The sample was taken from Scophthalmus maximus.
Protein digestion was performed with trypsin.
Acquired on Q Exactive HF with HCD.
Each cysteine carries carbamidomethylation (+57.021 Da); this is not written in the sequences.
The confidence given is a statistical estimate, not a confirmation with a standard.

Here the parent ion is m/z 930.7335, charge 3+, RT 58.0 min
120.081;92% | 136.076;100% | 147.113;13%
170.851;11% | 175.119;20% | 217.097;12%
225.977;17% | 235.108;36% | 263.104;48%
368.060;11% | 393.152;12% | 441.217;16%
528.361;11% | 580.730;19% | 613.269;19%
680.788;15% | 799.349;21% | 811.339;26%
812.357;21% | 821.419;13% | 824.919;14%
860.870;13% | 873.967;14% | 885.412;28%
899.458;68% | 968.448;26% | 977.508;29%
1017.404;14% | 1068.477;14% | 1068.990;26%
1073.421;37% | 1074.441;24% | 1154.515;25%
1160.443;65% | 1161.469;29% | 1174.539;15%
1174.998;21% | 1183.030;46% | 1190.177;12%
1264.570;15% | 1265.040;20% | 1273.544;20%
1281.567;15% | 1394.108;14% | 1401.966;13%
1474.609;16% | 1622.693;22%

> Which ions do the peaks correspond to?
175.119 (y(1)); 441.217 (y(3)); 613.269 (y(5)); 799.349 (y(6)); 1073.421 (y(9)); 1160.443 (y(10)); 580.730 (y(10) 2+); 1273.544 (y(11)); 680.788 (y(12) 2+); 1474.609 (y(13)); 811.339 (y(14) 2+); 860.870 (y(15) 2+); 1068.477 (y(19) 2+); 1154.515 (y(21) 2+); 1183.030 (y(22) 2+); 1264.570 (y(23) 2+); 263.104 (b(2)); 235.108 (a(2)); 120.081 (Imm-F); 136.076 (Imm-Y)

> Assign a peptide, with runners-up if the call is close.
FDYGGDSNTLVFNSLSGGCWGDEHR, near certain

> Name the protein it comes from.
Galectin (F2P81_009895, A0A6A4T1A0), residues 81 to 105 (not unique: other genes encoding it, 2).

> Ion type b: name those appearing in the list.
b2.

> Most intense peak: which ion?
At m/z 136.076: Imm-Y, corresponding to the immonium ion of tyrosine.

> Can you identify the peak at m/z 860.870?
The peak at m/z 860.870 is assigned to y(15) 2+, which represents the last 15 residues (VFNSLSGGCWGDEHR), charge 2+.